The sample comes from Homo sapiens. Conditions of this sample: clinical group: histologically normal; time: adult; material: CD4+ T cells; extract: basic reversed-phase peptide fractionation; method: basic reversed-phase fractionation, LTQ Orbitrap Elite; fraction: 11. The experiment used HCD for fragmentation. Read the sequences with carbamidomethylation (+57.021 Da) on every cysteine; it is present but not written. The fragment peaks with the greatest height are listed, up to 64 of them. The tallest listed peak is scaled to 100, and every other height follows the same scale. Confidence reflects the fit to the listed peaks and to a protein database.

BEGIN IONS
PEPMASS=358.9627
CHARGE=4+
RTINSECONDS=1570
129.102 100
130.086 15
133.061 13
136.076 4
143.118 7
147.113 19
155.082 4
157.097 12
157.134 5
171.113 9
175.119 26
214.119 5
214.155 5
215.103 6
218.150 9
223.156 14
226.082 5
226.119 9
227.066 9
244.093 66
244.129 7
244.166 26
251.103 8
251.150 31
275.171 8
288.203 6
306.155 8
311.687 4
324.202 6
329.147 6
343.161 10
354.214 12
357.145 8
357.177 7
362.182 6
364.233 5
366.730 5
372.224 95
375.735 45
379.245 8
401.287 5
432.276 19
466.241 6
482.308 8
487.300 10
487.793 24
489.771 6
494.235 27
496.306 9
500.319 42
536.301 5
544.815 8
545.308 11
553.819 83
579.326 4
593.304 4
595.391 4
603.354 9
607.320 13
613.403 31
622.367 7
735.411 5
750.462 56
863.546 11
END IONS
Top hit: LGGVDQIHIKPGAK
ID confidence: 99%
Modified residues: none
Precursor error: +1.3 ppm
Protein match: rRNA 2'-O-methyltransferase fibrillarin (FBL, P22087)
Taxon: Homo sapiens
Measured neutral mass: 1431.822 Da
Stretches of unproven order: L1-G2
Annotation: 129.102 (y1-H2O+), 372.224 (y4+), 553.819 (y10++), 244.093 (DQ internal), 750.462 (y7+), 375.735 (y7++), 500.319 (y5+), 251.150 (IH internal), 613.403 (y6+), 494.235 (DQIH internal), 487.793 (y9-NH3++), 147.113 (y1+), 432.276 (y8++), 130.086 (y1-NH3+), 223.156 (IH-CO internal), 157.097 (GV internal), 354.214 (y4-H2O+), 863.546 (y8+), 545.308 (y10-NH3++), 343.161 (VDQ internal), 226.119 (PGA internal), 171.113 (b2+), 603.354 (y11++), 218.150 (y2+), 496.306 (y9++), 379.245 (HIK internal), 544.815 (y10-H2O++), 275.171 (y3+), 357.177 (DQI internal), 143.118 (a2+), 329.147 (GGVD internal), 215.103 (VD internal), 214.119 (GGV internal), 364.233 (IHI internal), 155.082 (PG internal)